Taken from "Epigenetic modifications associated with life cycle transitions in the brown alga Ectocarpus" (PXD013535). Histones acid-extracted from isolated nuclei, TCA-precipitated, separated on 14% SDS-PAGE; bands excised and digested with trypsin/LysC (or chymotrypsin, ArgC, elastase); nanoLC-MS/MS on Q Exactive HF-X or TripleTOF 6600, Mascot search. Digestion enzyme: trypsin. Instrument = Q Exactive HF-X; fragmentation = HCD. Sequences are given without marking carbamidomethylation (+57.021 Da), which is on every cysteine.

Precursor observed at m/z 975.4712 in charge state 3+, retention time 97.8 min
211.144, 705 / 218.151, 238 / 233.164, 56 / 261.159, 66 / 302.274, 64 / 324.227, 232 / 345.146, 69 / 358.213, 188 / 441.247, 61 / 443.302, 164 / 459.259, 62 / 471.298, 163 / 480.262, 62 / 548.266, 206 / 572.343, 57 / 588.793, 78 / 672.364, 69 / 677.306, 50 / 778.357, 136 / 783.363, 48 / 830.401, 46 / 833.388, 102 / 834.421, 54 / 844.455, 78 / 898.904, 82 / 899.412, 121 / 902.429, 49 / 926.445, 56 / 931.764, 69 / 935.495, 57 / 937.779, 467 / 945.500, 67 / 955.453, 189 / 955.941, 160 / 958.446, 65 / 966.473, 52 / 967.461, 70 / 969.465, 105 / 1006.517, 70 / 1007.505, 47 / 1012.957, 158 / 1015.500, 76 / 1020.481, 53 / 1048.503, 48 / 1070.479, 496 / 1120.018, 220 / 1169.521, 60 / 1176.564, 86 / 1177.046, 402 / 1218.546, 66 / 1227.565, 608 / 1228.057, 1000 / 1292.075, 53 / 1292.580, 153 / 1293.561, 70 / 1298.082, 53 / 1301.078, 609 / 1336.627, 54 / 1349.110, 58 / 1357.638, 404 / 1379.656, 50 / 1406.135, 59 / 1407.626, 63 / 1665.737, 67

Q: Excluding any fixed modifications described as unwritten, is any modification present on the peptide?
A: Modifications to report: none.

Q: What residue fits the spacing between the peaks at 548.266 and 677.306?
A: The spacing comes out at 129.040. That corresponds to glutamate (E), residue mass 129.043.

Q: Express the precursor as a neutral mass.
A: The neutral mass is 2923.392 Da, from (m/z − 1.00728) × 3.

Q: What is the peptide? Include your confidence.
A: LPLFTNVDDLMTSWDRLETEGGSEAK
Assignment confidence: 0.99
Runners-up: none close

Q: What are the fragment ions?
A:
1228.057	y22++ isotope
211.144	b2
1301.078	y23++
1227.565	y22++
1070.479	y19++
937.779	y25+++
1357.638	y24++
1177.046	y21++
218.151	y2
324.227	b3
1120.018	y20++
548.266	y6
955.453	y17++
358.213	internal PLF
443.302	a4
471.298	b4
1012.957	y18++
1292.580	y23-NH3++
778.357	y8
899.412	y16++ isotope
969.465	precursor-H2O+++
833.388	y15++
1176.564	y11
898.904	y16++
588.793	y11++
1015.500	b9
261.159	internal LF
1218.546	y22-H2O++
459.259	internal PLFT
1406.135	y25++
1349.110	y24-NH3++
572.343	b5
233.164	internal LF-CO
1292.075	y23-H2O++
1020.481	y10
677.306	y7